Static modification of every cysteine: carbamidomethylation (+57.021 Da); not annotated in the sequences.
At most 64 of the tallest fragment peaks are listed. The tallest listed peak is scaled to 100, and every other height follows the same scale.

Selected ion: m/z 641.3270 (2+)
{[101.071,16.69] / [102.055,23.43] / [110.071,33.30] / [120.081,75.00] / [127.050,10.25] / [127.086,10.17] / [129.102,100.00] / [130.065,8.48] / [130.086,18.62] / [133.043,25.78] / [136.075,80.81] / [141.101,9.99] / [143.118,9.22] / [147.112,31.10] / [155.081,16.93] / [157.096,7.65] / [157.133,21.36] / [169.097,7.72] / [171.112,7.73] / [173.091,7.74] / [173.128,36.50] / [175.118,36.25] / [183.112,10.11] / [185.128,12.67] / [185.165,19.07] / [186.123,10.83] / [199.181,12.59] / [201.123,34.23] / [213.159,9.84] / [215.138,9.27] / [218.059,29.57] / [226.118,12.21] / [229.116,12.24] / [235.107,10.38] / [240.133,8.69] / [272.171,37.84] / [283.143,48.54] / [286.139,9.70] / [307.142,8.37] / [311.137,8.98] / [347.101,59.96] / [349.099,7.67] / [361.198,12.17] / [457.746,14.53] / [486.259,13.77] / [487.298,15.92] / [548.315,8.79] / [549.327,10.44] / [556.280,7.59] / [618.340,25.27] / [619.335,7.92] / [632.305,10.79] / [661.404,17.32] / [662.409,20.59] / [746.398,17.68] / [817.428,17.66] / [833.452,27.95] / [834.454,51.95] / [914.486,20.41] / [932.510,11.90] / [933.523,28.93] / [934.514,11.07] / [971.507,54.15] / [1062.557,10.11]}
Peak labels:
  175.118 y(1)+ +R
  487.298 y(4)+ +AQI
  618.340 y(5)+ +M
  746.398 y(6)+ +Q
  817.428 y(7)+ +A
  914.486 y(8)+ +P
  457.746 y(8)++
  971.507 y(9)+ +G
  486.259 y(9)++
  311.137 b(2)+ +FY
  283.143 a(2)+
  226.118 GPA internal
  101.071 immonium Q
  120.081 immonium F
  136.075 immonium Y
Possible peptides:
  FYGPAQMAQIR (firm)
Mods: none
Error: +4.6 ppm
Matched intensity: 33%
Bond coverage: 7 of 10
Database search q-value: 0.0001
Protein's organism: Nasonia vitripennis
Order not shown by the fragments: F1-Y2, A8-I10
Probably mixed in: CGEVGDIYIPR/2 at m/z 639.81, with b(2)+ 218.059, y(2)+ 272.171, b(3)+ 347.101, y(4)+ 548.315, y(5)+ 661.404, y(7)+ 833.452

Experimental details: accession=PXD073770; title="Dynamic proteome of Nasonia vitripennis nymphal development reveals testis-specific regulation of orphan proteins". The sample was sourced from Nasonia vitripennis. Proteolytic enzyme: trypsin. For these measurements the instrument was Q Exactive HF.